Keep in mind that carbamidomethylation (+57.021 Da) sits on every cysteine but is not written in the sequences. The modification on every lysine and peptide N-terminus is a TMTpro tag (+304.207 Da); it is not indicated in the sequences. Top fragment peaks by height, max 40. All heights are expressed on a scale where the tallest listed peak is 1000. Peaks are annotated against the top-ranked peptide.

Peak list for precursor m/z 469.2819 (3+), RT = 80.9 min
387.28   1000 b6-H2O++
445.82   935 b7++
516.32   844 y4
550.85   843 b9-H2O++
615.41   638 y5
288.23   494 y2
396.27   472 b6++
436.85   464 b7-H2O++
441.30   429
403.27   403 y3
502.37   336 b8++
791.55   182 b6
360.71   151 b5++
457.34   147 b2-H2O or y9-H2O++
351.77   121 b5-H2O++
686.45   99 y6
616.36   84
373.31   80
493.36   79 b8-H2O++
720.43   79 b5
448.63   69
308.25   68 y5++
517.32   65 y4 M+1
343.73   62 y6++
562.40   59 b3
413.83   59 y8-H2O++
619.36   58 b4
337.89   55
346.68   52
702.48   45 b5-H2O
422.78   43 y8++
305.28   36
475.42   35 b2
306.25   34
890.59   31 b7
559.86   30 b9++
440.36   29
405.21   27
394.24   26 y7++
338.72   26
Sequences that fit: {"GLSGTAVLDLR": "99%"}
Mods: only the fixed ones; Elemental formula: C55[13C]7H109N15[15N]2O19; Calculated mass: 1404.8261 Da; Precursor error: -1.6 ppm; Matched intensity: 90%; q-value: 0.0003; Protein's organism: Homo sapiens; Precursor neutral mass: 1404.824 Da; Residues the ladder does not order: G1-L2, L10-R11

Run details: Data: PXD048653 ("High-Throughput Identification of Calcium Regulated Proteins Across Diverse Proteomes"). The sample was taken from Homo sapiens. Sample conditions: strain: HEK293T; material: cell lysate, soluble fraction after heating; treatment: thermal gradient 42-62 °C (PISA); fraction: 3. Proteins were cut into peptides with trypsin. Instrument: Orbitrap Eclipse, CID. Low-resolution MS/MS; allow 0.5 m/z on fragment masses.